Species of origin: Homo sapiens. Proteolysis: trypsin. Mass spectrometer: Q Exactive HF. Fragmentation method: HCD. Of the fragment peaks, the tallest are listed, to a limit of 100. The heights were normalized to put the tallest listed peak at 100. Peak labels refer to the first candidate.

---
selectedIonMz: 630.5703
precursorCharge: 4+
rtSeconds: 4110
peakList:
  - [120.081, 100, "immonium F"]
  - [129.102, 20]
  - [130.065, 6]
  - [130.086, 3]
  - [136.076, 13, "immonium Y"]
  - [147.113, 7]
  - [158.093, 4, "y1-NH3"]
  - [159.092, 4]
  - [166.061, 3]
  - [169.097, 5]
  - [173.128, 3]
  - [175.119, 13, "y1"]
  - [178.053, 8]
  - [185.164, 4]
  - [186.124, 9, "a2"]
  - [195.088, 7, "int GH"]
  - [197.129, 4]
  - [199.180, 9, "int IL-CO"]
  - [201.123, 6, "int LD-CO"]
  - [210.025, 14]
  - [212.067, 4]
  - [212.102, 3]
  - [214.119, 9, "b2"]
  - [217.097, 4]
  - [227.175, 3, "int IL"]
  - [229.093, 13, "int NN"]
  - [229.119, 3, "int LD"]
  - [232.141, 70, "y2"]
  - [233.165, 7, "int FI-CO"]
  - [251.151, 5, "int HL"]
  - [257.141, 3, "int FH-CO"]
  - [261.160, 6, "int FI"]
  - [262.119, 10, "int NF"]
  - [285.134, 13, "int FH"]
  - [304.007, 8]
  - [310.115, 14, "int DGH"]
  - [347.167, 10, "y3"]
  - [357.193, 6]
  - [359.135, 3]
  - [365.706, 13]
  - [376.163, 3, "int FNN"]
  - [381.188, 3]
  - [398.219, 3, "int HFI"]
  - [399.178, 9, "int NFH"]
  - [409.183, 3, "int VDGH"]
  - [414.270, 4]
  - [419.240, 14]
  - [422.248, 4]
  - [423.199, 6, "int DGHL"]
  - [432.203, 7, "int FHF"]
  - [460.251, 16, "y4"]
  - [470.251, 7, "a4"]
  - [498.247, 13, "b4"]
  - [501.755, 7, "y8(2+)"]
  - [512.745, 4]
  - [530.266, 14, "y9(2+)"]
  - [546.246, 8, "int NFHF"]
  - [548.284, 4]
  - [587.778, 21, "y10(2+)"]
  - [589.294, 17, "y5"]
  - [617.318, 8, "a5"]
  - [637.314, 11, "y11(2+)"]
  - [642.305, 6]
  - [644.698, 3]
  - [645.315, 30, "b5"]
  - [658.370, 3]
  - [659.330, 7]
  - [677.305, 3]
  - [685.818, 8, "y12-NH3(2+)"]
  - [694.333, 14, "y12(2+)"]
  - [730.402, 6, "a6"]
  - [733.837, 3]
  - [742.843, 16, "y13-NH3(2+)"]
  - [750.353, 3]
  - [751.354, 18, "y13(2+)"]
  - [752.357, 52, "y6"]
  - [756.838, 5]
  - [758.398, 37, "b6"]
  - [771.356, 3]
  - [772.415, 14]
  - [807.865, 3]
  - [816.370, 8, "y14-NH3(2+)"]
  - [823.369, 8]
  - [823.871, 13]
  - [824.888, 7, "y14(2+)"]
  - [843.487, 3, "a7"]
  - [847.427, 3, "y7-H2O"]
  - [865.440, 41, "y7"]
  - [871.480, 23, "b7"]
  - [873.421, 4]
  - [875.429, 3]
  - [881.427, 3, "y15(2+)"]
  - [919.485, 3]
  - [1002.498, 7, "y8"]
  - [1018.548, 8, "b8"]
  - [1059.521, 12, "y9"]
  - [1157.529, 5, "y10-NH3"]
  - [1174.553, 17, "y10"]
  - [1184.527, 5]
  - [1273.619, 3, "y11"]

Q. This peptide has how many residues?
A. It has 21 residues.

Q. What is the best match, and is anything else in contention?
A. VNFHFILFNNVDGHLYELDGR
P(correct): 99%

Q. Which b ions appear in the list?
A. b2, b4, b5, b6, b7 and b8.

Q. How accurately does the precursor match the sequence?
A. The error is +5.1 ppm relative to the theoretical m/z of 630.5671.

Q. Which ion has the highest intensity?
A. Peak at m/z 120.081, assigned immonium F: the immonium ion of phenylalanine.

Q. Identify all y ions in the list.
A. y1, y2, y3, y4, y5, y6, y7, y8, y9, y10, y11, y12, y13, y14 and y15.